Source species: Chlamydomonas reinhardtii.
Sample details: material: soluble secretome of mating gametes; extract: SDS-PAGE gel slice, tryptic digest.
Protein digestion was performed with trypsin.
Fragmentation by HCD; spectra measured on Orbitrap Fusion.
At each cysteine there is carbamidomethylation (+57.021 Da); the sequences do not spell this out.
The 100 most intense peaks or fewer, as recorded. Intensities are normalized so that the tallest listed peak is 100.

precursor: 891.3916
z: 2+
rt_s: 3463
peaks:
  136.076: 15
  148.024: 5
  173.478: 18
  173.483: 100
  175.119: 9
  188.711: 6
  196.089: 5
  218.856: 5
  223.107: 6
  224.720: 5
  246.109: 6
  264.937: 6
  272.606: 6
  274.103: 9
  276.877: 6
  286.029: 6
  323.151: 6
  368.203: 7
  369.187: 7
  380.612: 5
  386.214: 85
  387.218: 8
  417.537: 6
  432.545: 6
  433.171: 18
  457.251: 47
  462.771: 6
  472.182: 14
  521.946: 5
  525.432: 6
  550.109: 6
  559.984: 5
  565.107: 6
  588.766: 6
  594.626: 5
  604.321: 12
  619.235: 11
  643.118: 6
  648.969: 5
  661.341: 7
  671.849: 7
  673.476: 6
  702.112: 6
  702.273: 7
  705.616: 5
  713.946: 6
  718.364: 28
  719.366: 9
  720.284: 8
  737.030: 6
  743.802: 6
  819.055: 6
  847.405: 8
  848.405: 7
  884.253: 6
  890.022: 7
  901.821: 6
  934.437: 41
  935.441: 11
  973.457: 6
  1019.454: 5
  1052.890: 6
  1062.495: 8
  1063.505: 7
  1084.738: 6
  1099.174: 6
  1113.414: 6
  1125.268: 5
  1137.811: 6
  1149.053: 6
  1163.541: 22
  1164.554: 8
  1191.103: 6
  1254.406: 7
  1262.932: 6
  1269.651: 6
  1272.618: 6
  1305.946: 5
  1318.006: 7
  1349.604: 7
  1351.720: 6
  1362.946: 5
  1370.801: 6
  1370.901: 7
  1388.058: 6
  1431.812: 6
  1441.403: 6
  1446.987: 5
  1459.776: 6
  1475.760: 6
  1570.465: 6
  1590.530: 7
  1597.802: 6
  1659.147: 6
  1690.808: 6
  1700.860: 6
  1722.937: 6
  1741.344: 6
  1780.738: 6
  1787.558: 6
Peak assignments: 386.214: y3; 457.251: y4; 934.437: y9; 718.364: y7; 1163.541: y11; 433.171: b4; 136.076: immonium Y; 472.182: b5-H2O; 604.321: y5; 935.441: y9+i; 619.235: b6; 175.119: y1; 274.103: internal-SGE; 719.366: y7+i; 1164.554: y11+i; 387.218: y3+i; 720.284: b7; 847.405: y8; 1062.495: y10; 848.405: y8+i; 369.187: y3-NH3; 368.203: y3-H2O; 1063.505: y10+i; 1349.604: y13; 661.341: y6; 702.273: b7-H2O
Best hit: [Gln->pyro-Glu]-QAYSGETQSEGGFAPNR
Reliability: confident, 99%
Monoisotopic mass: 1780.7653 Da
Share of listed intensity explained: 44%
Observed mass: 1780.769 Da